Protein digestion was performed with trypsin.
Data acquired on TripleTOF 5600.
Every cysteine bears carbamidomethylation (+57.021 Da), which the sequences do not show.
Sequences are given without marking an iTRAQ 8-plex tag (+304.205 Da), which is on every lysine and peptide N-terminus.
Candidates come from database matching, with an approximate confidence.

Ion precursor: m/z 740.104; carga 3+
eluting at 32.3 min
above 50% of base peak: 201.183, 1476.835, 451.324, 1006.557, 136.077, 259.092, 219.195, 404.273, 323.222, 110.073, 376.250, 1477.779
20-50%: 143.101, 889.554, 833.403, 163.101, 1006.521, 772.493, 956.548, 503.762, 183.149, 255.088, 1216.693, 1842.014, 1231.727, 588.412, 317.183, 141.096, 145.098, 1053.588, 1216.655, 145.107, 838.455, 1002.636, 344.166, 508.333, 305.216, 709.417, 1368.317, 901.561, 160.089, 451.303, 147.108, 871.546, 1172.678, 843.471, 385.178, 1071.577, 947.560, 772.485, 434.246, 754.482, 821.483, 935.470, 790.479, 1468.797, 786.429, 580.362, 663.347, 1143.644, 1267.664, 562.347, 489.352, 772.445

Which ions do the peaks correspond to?
451.324: y1 +K; 580.362: y2 +E; 709.417: y3 +E; 838.455: y4 +E; 1006.521: y6 +PA; 503.762: y6++; 1216.655: y8 +PL; 376.250: b1 +A; 588.412: b3 +IV; 889.554: b6 +TTV; 1002.636: b7 +I; 562.347: y2-H2O; 772.485: b5-H2O; 871.546: b6-H2O

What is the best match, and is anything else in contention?
AIVTTVIPLPAEEEK (confidence 0.99)

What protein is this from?
ATP synthase subunit O (Ahy_B08g091148, A0A444Y1J4), residues 168 to 182; the same sequence is also encoded elsewhere (other genes: 1).